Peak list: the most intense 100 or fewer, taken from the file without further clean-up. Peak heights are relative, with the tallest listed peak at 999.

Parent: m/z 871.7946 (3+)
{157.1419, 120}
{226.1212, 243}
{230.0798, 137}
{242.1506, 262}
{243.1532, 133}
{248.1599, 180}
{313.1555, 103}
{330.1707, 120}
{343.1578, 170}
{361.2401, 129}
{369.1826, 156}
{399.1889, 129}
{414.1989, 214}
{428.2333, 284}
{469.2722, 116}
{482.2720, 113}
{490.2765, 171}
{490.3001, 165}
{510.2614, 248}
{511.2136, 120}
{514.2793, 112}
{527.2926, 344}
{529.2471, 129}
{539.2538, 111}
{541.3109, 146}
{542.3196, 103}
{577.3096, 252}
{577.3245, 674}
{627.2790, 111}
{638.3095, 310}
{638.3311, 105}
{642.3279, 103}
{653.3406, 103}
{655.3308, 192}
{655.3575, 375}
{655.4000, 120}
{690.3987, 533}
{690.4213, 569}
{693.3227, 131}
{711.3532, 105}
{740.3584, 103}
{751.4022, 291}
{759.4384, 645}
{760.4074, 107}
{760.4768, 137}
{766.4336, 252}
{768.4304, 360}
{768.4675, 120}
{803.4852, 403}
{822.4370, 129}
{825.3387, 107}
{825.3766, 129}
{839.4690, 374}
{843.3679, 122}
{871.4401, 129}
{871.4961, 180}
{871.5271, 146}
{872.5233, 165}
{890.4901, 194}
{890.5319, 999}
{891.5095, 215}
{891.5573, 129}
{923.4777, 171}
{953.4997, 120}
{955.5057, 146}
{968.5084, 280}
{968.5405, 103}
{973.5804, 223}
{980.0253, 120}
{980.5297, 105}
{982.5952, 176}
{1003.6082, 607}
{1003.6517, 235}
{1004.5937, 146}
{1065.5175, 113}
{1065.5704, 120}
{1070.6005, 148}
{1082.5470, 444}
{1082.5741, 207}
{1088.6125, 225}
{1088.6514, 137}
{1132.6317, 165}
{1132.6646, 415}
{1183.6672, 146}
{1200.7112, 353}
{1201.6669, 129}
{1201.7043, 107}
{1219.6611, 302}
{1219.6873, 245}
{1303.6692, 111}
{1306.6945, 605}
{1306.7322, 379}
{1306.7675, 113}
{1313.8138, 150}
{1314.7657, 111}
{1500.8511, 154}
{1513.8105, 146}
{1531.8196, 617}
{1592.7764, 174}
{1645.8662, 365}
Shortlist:
1. ALDNLQLAENPQSSELSLISELTK, secure
PTMs: none
Formula: C112H189N29O42
Calculated mass: 2612.3545 Da
Intensity explained: 47%
Source protein: Very long-chain specific acyl-CoA dehydrogenase, mitochondrial (A0A0K0DXU5)
Protein positions: 574-597
Species: Strongyloides stercoralis
Marked peaks: PQ internal at 226.1212 | DN internal at 230.0798 | LQ internal at 242.1506 | y2 at 248.1599 | y3 at 361.2401 | b4 at 414.1989 | b5-NH3 at 510.2614 | b5 at 527.2926 | y5 at 577.3245 | b6-NH3 at 638.3095 | b6 at 655.3308 | y6 at 690.3987 | b7-NH3 at 751.4022 | b7 at 768.4304 | y7 at 803.4852 | b8-NH3 at 822.4370 | b8 at 839.4690 | y8 at 890.5319 | y17^2 at 923.4777 | b9 at 968.5084 | y18^2 at 980.0253 | y18^2 13C at 980.5297 | y9 at 1003.6082 | b10-NH3 at 1065.5175 | b10 at 1082.5470 | y10 at 1132.6317 | y11-H2O at 1201.6669 | y11 at 1219.6873 | y12 at 1306.6945 | y14-H2O at 1513.8105 | y14 at 1531.8196 | b15-H2O at 1592.7764 | y15 at 1645.8662

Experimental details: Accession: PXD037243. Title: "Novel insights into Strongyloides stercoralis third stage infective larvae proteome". The sample material stems from Strongyloides stercoralis. Sample conditions: material: infective third-stage larvae (iL3); time: 3 days agar plate culture; extract: RapiGest SF in TEAB lysate, tryptic digest. The sample was digested using trypsin. Run on TripleTOF 5600.